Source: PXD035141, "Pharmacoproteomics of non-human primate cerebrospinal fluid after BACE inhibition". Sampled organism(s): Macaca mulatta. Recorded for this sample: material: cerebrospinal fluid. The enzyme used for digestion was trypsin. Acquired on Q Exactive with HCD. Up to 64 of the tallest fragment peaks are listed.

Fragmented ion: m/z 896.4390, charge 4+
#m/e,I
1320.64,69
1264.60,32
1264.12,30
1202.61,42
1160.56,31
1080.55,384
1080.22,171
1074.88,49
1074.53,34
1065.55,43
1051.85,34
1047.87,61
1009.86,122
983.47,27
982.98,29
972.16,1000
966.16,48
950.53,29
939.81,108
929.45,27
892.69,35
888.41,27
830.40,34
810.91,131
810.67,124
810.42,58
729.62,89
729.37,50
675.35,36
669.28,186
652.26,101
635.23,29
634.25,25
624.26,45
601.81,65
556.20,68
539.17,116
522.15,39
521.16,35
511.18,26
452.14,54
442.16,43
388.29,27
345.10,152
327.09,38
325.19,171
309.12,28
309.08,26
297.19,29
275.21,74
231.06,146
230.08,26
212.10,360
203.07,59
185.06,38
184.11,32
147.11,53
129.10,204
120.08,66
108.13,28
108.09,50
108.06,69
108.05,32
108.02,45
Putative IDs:
1. DDNPNLPPLVRPEVDVMC[+57.0215]TAFHDNEATFLKK (prob. 0.90)
Elemental formula: C157H244N42O50S2; Calculated mass: 3581.7283 Da; Error: -0.4 ppm; Share of listed intensity explained: 73%; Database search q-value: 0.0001
Fragment annotation:
147.11	y1
275.21	y2
388.29	y3
950.53	y8
1065.55	y9
1202.61	y10
601.81	y10²⁺
675.35	y11²⁺
939.81	y24³⁺
972.16	y25³⁺
1009.86	y26³⁺
1047.87	y27³⁺
1080.22	y28³⁺
231.06	b2
345.10	b3
442.16	b4
556.20	b5
669.28	b6
729.37	b13²⁺
129.10	y1-H2O
327.09	b3-H2O
539.17	b5-NH3
652.26	b6-NH3
203.07	a2
184.11	NP-CO internal
212.10	NP internal
230.08	DN internal
325.19	PNL internal
120.08	Imm-F
1080.55	y28³⁺ 13C